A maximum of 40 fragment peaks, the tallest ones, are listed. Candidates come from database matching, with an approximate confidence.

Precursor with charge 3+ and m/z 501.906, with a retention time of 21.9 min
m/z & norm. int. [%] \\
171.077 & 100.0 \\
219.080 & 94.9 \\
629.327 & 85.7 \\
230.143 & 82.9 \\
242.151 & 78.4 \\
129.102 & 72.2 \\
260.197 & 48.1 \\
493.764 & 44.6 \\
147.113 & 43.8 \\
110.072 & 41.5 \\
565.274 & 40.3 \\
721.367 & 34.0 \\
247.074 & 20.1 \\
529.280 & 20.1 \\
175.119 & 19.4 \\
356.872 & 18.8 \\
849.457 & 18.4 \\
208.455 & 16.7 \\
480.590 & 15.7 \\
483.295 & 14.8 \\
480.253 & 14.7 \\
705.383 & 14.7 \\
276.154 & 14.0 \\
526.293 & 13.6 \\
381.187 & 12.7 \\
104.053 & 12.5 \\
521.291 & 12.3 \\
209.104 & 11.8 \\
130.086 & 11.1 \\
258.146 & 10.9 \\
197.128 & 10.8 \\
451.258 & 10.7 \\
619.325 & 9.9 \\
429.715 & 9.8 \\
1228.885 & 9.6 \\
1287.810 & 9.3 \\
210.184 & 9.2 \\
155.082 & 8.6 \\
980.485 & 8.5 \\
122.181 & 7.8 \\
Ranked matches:
1. DMAEAHKEAMSRK [0.99]
Monoisotopic mass: 1502.6970 Da; Share of listed intensity explained: 45%; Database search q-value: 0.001
Marked peaks:
147.113	y1
521.291	y4
721.367	y6
849.457	y7
493.764	y8^2
529.280	y9^2
629.327	y11^2
247.074	b2
129.102	y1-H2O
130.086	y1-NH3
219.080	a2
104.053	imm M
110.072	imm H

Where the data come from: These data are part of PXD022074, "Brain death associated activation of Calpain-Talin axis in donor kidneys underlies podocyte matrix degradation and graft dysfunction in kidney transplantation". This one is from Homo sapiens. Sample details: run type: fraction series; material: kidney cortex biopsy, pooled; fraction: gel slice 18. Protease for the digest: trypsin. Measurements were performed with Q Exactive HF as the instrument.